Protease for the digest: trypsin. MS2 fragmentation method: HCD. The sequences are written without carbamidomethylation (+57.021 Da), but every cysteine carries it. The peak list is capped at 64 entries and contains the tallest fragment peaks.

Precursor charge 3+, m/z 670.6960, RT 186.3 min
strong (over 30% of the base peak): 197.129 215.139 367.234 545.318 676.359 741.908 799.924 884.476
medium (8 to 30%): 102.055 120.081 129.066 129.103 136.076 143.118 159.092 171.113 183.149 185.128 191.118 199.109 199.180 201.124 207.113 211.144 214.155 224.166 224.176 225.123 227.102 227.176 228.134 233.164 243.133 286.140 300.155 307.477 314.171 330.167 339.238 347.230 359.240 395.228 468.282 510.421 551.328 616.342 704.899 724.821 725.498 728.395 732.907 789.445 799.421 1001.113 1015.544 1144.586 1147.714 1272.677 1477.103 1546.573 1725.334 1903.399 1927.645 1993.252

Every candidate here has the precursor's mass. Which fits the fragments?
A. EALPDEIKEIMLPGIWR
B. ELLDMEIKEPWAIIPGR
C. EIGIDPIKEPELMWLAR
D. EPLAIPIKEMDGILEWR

C

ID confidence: confident, 99%
Ion assignments:
| m/z | ion |
|---|---|
| 102.055 | a1 |
| 143.118 | internal IG-CO |
| 159.092 | imm. W |
| 171.113 | internal IG |
| 183.149 | internal PI-CO |
| 185.128 | internal LA |
| 199.109 | internal EP-CO |
| 211.144 | internal PI |
| 215.139 | a2 |
| 225.123 | b2-H2O |
| 227.102 | internal EP |
| 243.133 | b2 |
| 286.140 | internal GID |
| 300.155 | b3 |
| 330.167 | y5-NH3++ |
| 339.238 | internal PIK |
| 359.240 | y3 |
| 395.228 | y6++ |
| 468.282 | internal PIKE |
| 545.318 | y4 |
| 676.359 | y5 |
| 732.907 | y12-H2O++ |
| 741.908 | y12++ |
| 789.445 | y6 |
| 799.421 | y13++ |
| 884.476 | y15++ |
| 1015.544 | y8 |
| 1144.586 | y9 |
| 1272.677 | y10 |